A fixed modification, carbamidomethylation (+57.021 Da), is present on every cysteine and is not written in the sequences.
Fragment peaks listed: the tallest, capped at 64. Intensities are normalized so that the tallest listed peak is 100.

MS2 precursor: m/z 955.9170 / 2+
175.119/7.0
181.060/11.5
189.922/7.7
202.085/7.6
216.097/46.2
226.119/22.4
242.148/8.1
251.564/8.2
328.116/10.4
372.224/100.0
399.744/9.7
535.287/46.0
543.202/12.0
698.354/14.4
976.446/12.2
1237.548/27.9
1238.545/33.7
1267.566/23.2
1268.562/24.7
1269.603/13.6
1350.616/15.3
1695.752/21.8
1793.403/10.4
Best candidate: SQEDTICTMFYYPQK (very high, 99%)
Chemical formula: C84H123N19O28S2; Calculated mass: 1909.8226 Da; Precursor mass error: -1.7 ppm; Bond coverage: 7 of 14; Taxon: Homo sapiens; Measured neutral mass: 1909.819 Da
Peak labels:
mz,ion
372.224,y3+
535.287,y4+
698.354,y5+
976.446,y7+
1237.548,y9+
1350.616,y10+
1695.752,y13+
216.097,b2+
328.116,b3-NH3+
543.202,b5-H2O+
226.119,int(PQ)
1238.545,y9+ iso1

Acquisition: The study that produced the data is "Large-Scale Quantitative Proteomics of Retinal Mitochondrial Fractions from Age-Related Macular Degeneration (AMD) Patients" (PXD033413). Sample source (organism): Homo sapiens. The sample: material: retinal pigment epithelium, organelle-enriched fraction; clinical group: early AMD (Minnesota Grading System stage 2). Digestion protease: trypsin. Data acquired on Orbitrap Fusion Lumos.